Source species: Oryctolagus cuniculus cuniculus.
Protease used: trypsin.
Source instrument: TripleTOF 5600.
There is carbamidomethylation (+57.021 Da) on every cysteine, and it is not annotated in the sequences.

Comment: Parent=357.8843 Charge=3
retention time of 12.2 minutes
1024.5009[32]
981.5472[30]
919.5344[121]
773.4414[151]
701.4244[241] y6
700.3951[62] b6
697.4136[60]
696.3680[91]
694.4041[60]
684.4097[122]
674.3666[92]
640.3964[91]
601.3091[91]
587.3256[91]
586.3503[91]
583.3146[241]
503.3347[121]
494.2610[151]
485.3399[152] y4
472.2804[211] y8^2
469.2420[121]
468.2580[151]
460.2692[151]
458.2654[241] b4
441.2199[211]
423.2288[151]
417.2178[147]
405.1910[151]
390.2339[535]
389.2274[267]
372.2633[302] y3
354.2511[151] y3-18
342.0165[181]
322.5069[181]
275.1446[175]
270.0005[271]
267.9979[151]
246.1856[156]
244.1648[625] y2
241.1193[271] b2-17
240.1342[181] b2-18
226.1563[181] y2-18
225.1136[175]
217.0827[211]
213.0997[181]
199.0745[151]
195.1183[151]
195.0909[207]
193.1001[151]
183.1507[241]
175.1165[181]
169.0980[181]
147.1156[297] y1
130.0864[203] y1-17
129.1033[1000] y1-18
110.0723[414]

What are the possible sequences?
1. KELSELKPK 99%

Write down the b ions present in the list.
b4 and b6.